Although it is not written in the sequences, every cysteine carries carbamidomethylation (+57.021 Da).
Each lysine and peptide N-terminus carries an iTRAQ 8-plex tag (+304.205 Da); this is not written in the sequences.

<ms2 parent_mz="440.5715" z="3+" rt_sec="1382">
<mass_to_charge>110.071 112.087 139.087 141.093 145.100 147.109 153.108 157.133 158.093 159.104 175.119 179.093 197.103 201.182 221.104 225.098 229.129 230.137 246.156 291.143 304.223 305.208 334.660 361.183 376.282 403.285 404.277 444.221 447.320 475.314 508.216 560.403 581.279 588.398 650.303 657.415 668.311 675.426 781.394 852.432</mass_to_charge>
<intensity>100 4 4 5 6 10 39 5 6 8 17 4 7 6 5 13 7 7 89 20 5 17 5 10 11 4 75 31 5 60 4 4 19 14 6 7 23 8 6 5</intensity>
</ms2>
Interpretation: VALSHM[Oxidation]DAR
Est. probability: 99%
PTMs: oxidation on M6; Theoretical neutral mass: 1318.6970 Da; Share of listed intensity explained: 80%; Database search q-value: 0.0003; Observed mass: 1318.693 Da; Order not shown by the fragments: none
Peak labels: 175.119 y(1); 246.156 y(2); 361.183 y(3); 508.216 y(4); 404.277 b(1); 475.314 b(2); 588.398 b(3); 675.426 b(4); 158.093 y(1)-17; 229.129 y(2)-17; 444.221 y(4)-64; 581.279 y(5)-64; 668.311 y(6)-64; 781.394 y(7)-64; 852.432 y(8)-64; 657.415 b(4)-18; 376.282 a(1); 447.320 a(2); 560.403 a(3); 197.103 SH-28 internal; 225.098 SH internal; 110.071 immonium H; 112.087 immonium R-17; 305.208 cleaved tag

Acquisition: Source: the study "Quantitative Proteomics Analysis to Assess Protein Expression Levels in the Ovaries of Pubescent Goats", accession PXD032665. The sample material stems from Capra hircus. The sample: strain: Anhui white goat; material: ovary; itraq mix: prepubertal and pubertal ovaries. Proteolysis: trypsin. Mass spectrometer: Q Exactive HF.